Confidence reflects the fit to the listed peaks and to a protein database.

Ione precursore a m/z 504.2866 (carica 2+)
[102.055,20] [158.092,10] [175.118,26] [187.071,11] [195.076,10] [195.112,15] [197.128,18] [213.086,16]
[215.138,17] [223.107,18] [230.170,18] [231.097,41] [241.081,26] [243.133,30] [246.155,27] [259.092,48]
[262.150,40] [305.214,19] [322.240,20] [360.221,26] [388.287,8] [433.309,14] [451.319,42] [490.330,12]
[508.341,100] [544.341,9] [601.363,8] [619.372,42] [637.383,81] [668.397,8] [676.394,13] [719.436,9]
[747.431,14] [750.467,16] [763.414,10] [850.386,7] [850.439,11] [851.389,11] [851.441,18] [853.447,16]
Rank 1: K(tmtpro)GEGAEL
Reliability: 60%
Peak assignments: b2 +K(tmtpro)G (490.330), b3 +E (619.372), b4 +G (676.394), b5 +A (747.431), y2-H2O (243.133), b3-H2O (601.363), a5 (719.436), E immonium (102.055), tag ion (305.214)

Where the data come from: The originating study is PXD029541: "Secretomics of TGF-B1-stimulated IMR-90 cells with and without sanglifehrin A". The sample material stems from Homo sapiens. The digesting enzyme was trypsin.